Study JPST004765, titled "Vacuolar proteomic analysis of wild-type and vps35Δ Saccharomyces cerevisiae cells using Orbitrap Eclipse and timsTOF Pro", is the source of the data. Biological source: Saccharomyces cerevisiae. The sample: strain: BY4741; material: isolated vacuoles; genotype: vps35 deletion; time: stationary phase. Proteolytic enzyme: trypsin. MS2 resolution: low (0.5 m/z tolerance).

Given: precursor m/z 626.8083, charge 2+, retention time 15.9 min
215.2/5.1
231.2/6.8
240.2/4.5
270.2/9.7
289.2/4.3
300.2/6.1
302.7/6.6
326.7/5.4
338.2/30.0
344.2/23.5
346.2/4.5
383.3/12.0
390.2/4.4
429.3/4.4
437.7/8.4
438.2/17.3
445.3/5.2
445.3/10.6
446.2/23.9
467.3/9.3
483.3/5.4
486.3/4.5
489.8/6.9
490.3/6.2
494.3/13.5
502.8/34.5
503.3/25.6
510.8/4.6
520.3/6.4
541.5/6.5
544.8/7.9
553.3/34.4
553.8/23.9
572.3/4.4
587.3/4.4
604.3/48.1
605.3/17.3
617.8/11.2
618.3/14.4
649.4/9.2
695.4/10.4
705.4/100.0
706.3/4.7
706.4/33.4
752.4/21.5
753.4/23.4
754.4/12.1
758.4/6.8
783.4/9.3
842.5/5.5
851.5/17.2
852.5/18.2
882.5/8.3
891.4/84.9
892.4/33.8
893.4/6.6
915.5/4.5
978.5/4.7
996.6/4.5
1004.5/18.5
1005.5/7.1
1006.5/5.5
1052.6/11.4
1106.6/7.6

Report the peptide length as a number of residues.
9 residues.

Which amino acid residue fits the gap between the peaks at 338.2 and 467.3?
The spacing of 129.1 matches glutamate (E), whose residue mass is 129.0.

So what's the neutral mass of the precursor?
With 1.00728 as the proton mass, (m/z − 1.00728) × 2 = 1251.602 Da.

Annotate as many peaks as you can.
338.2 is y2 +YR, 467.3 is y3 +E, 604.3 is y4 +H, 302.7 is y4(2+), 705.4 is y5 +T, 891.4 is y6 +W, 446.2 is y6(2+), 1004.5 is y7 +L, 502.8 is y7(2+), 553.3 is y8(2+) +T, 649.4 is b5, 915.5 is b7 +HE, 587.3 is y4-NH3, 231.2 is b2-H2O, 344.2 is b3-H2O, 520.3 is a4, 758.4 is a6, 617.8 is precursor-H2O(2+), 605.3 is y4 13C, 706.3 is y5 13C, 892.4 is y6 13C, 1005.5 is y7 13C

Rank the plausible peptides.
FTLWTHEYR
Assignment confidence: very high, 99%
Not ruled out: n/a